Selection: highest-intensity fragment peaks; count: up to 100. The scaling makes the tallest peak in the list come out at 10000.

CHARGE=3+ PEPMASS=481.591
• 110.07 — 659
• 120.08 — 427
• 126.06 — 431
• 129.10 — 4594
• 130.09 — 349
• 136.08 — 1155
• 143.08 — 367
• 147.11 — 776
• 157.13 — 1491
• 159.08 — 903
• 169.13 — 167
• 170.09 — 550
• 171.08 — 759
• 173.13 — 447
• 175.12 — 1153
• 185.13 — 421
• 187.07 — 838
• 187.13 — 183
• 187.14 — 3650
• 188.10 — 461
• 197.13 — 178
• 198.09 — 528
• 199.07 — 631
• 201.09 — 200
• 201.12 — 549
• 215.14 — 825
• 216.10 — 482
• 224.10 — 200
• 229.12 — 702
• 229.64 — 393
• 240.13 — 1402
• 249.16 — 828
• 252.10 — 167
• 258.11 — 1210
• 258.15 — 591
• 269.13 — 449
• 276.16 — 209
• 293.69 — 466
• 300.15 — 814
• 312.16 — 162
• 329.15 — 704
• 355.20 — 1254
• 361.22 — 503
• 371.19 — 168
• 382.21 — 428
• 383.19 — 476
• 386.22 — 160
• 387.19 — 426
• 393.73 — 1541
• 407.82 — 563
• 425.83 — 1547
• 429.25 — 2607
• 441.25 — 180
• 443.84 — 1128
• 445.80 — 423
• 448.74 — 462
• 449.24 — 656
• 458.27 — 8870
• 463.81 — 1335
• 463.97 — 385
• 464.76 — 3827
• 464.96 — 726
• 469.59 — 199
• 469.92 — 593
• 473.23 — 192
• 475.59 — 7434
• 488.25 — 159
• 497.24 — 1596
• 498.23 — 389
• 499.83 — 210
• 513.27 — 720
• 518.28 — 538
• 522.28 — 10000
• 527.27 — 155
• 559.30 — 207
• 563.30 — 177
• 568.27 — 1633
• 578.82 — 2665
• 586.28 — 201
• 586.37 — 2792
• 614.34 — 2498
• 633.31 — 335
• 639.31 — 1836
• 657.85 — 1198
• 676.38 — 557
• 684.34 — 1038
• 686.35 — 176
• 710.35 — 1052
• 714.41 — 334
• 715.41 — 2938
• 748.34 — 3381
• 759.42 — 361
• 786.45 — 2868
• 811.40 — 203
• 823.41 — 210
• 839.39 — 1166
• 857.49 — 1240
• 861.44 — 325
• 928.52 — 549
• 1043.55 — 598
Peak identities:
y1+ 175.12
y3+ 361.22
y4+ 458.27
y4++ 229.64
y5+ 586.37
y5++ 293.69
y6+ 715.41
y7+ 786.45
y7++ 393.73
y8+ 857.49
y8++ 429.25
y9+ 928.52
y9++ 464.76
y10+ 1043.55
y10++ 522.28
y11++ 578.82
y12++ 614.34
y13++ 657.85
b2+ 216.10
b6+ 586.28
y4-NH3+ 441.25
y10-H2O++ 513.27
b2-H2O+ 198.09
b2-NH3+ 199.07
b3-H2O+ 269.13
b4-H2O+ 382.21
b4-NH3+ 383.19
b5-H2O+ 497.24
b6-H2O+ 568.27
b7-H2O+ 639.31
b8-H2O+ 710.35
b9-H2O+ 839.39
a2+ 188.10
prec-H2O+++ 475.59
internal-AA 143.08
internal-AI-CO 157.13
internal-SA 159.08
internal-AI 185.13
internal-DA 187.07
internal-AE 201.09
internal-ID-CO 201.12
internal-ID 229.12
internal-EK-H2O 240.13
internal-DAA 258.11
internal-EK 258.15
internal-AID 300.15
internal-DAAA 329.15
internal-EKP 355.20
internal-AIDA 371.19
internal-SAID 387.19
Interpretation: QSAIDAAAEKPSVR 99%
Molecular formula: C60H103N19O22 | Calculated mass: 1441.7525 Da | Matched intensity: 70% | Backbone bonds with an ion: 12 of 13 | Organism: Homo sapiens | Order not shown by the fragments: S12-V13

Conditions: The sample under study is from Homo sapiens. Tandem mass spectra were obtained by HCD.